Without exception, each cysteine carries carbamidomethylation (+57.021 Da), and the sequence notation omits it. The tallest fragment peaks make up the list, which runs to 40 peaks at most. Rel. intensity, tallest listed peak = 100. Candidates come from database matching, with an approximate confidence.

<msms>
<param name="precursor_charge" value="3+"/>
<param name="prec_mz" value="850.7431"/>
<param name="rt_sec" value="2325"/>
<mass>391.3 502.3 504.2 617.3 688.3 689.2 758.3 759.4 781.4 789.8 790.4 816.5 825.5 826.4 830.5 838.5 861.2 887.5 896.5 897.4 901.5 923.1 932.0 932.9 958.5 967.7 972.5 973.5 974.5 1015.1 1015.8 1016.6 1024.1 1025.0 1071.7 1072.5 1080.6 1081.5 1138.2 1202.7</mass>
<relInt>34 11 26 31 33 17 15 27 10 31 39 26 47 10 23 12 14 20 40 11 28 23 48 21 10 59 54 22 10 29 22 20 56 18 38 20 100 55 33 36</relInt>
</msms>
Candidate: REDWGTGEN[+0.9840]AFSNIAAAAALLDEK [0.20]; alternatively REDWGTGENAFSN[+0.9840]IAAAAALLDEK [0.15]
Localization is not certain.
Precursor neutral mass: 2549.207 Da
Peak labels, assuming the first:
391.3 y3
504.2 y4
617.3 y5
688.3 y6
759.4 y7
830.5 y8
901.5 y9
972.5 y10
789.8 b14++
825.5 b15++
861.2 b16++
896.5 b17++
932.0 b18++
967.7 b19++
1024.1 b20++
1080.6 b21++
1138.2 b22++
1202.7 b23++
816.5 b15-H2O++
887.5 b17-H2O++
923.1 b18-H2O++
958.5 b19-H2O++
1015.1 b20-H2O++
1071.7 b21-H2O++
689.2 y6 13C
973.5 y10 13C

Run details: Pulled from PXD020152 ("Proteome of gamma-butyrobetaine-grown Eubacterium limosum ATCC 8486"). Origin (species): Eubacterium limosum. Conditions of this sample: strain: ATCC 8486; genome: CP019962.1; material: cells; treatment: gamma-butyrobetaine as growth substrate; dose: 50 mM; medium: defined anaerobic low salt medium. The protease here was trypsin. The instrument in this experiment was Orbitrap Fusion. Fragments were measured at unit resolution, so match them within 0.5 m/z.